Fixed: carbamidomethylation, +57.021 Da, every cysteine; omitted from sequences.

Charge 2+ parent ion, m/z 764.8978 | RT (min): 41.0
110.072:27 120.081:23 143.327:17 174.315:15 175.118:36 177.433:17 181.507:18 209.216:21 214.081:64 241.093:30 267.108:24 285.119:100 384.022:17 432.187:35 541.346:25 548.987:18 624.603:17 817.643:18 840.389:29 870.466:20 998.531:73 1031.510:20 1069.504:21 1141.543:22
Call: (ac)-GGGAFVQNSQPVAVR - 85%
Modifications: acetylation on the N-terminus
Calculated monoisotopic mass: 1527.7794 Da
Precursor mass error: +1.1 ppm
Share of listed intensity explained: 57%
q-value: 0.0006
Protein match: Kinesin-1 heavy chain (KIF5B, P33176)
Observed mass: 1527.781 Da
Order not fixed by the main ion series: G1-G3, N8-Q10, P11-V14
Fragment ions:
mz,ion
120.081,Imm-F
175.118,y1
214.081,b3
267.108,b4-H2O
285.119,b4
432.187,b5
541.346,y5
870.466,y8
998.531,y9

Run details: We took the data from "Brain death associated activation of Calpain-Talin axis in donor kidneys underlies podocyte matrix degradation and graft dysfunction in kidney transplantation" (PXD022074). The specimen is from Homo sapiens. Sample details: run type: fraction series; material: kidney cortex biopsy, pooled; fraction: gel slice 07. The digesting enzyme was trypsin. Mass spectrometer: Q Exactive HF.